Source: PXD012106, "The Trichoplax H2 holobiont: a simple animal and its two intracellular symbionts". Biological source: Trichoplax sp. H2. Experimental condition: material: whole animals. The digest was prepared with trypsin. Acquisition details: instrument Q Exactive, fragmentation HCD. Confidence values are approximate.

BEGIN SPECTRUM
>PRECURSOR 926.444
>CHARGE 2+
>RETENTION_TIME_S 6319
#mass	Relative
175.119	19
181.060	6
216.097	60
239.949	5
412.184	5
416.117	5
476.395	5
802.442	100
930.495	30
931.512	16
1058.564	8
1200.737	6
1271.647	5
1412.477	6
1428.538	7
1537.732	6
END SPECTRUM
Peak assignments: y1 (175.119); y8 (802.442); y9 (930.495); y10 (1058.564); y14 (1537.732); b2 (216.097); b4-H2O (412.184)
Assignment: SQVDSNYQQPSTTAGIR - 0.90
Modifications: none
Intensity explained: 79%
Backbone bonds with an ion: 6 of 16
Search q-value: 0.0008
Measured neutral mass: 1850.873 Da
Residues whose order the peaks leave open: S1-Q2, D4-Y7, P10-I16